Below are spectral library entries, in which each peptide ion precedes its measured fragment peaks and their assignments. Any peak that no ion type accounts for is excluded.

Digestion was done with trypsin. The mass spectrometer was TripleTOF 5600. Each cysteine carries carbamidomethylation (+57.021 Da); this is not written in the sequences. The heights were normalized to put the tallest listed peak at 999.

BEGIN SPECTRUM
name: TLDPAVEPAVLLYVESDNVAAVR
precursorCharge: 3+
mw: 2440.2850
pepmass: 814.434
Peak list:
831.425: 999 [y(8)] / 960.459: 794 [y(9)] / 416.256: 624 [y(4)] /
993.524: 480 [b(10)] / 345.226: 457 [y(3)] / 330.166: 355 [b(3)] /
1222.609: 352 [y(11)] / 597.330: 330 [b(6)] / 1481.828: 301 [b(14)] /
629.374: 291 [y(6)] / 175.119: 289 [y(1)] / 1382.771: 281 [b(13)] /
744.409: 256 [y(7)] / 397.207: 246 [internal LDPA] / 1219.703: 246 [b(12)] /
274.189: 211 [y(2)] / 727.368: 204 [y(7)-NH3] / 1056.568: 176 [y(20) 2+] /
268.165: 176 [internal PAV] / 383.191: 176 [internal DPAV] / 894.466: 176 [b(9)] /
808.746: 154 [precursor-NH3 3+] / 1106.626: 141 [b(11)] / 611.808: 106 [y(11) 2+]
END SPECTRUM
Assignment confidence: 99%

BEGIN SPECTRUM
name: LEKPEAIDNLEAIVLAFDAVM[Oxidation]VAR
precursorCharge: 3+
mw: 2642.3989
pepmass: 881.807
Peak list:
924.475: 999 [y(8)] / 995.504: 818 [y(9)] / 777.397: 602 [y(7)] /
860.460: 428 [y(8)-CH4SO] / 1719.967: 407 [b(16)] / 1323.677: 366 [b(12)] /
492.263: 335 [y(4)] / 1108.571: 272 [y(10)] / 1535.825: 211 [b(14)] /
246.154: 194 [y(2)] / 345.227: 194 [y(3)] / 591.322: 192 [y(5)] /
824.964: 192 [b(15) 2+] / 1235.145: 175 [b(23) 2+] / 1143.649: 145 [y(11)-CH4SO] /
371.234: 125 [b(3)] / 1076.588: 121 [b(20) 2+] / 991.529: 115 [b(18) 2+] /
1199.628: 115 [b(22) 2+] / 934.004: 101 [b(17) 2+] / 896.473: 101 [b(8)] /
1123.588: 101 [b(10)] / 355.199: 98 [internal EKP] / 1027.043: 96 [b(19) 2+] /
718.885: 89 [b(13) 2+]
END SPECTRUM
Assignment confidence: 99%